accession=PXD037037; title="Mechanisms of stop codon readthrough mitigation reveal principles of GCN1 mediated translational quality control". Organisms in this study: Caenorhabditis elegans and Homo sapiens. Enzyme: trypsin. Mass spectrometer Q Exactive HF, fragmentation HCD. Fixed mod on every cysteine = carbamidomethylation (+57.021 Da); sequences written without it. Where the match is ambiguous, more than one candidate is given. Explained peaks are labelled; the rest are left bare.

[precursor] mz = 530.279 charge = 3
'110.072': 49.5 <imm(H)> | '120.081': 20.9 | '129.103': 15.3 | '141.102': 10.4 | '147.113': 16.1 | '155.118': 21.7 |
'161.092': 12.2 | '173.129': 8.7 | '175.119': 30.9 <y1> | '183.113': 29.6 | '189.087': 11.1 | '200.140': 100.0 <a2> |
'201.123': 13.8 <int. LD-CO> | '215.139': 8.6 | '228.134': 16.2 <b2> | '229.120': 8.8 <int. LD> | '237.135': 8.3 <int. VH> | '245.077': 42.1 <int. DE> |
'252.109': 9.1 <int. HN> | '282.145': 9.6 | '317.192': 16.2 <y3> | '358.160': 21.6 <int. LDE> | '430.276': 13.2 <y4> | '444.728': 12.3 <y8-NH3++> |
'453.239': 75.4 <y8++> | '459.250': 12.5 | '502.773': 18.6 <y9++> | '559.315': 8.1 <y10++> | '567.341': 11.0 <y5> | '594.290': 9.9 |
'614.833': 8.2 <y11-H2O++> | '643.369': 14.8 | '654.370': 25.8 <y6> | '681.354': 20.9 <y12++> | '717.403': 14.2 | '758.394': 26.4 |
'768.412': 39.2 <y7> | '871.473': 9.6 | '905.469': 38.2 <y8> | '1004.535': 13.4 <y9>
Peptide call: NLDELVHNSHLAAR
Estimated probability: 0.99
PTMs: none | Theoretical neutral mass: 1587.8118 Da | Bond coverage: 10 of 13 | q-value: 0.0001 | Protein's organism: Caenorhabditis elegans | Order not fixed by the main ion series: N1-L2, D3-E4